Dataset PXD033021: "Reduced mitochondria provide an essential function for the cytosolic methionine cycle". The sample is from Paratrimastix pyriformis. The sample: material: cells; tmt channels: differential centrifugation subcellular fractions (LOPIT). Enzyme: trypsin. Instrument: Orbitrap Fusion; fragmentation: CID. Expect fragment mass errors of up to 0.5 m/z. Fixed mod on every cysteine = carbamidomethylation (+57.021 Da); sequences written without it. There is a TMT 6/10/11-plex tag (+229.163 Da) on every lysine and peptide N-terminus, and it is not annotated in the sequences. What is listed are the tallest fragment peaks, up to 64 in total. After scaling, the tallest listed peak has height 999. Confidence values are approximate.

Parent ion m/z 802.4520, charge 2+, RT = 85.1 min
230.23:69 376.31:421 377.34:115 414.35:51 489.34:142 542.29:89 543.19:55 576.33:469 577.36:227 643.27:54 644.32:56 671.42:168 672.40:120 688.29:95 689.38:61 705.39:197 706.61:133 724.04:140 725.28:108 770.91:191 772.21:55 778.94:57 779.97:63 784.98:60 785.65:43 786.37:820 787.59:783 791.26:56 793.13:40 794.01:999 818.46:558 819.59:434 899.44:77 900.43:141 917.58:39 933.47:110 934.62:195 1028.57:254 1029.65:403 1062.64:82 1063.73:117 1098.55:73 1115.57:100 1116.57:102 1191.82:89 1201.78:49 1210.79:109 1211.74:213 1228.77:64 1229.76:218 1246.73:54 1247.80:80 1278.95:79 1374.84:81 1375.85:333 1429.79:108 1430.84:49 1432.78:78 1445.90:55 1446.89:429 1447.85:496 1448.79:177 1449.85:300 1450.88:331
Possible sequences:
* PSQEDIESIK [very high, 99%]
Mods: only the fixed ones
Chemical formula: C64[13C]8H120N14[15N]2O24
Calculated mass: 1602.8870 Da
Error: +1.5 ppm
Matched intensity: 34%
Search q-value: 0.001
Protein match: Mitogen-activated protein kinase (PAPYR_8005, A0ABQ8UBN5)
Residues whose order the peaks leave open: P1-S2
Labelled peaks:
- 376.31: y1
- 377.34: y1 isotope
- 414.35: b2
- 489.34: y2
- 542.29: b3
- 576.33: y3
- 577.36: y3 isotope
- 643.27: a4
- 671.42: b4
- 705.39: y4
- 786.37: b5
- 818.46: y5
- 899.44: b6
- 933.47: y6
- 1028.57: b7
- 1062.64: y7
- 1098.55: b8-NH3
- 1115.57: b8
- 1228.77: b9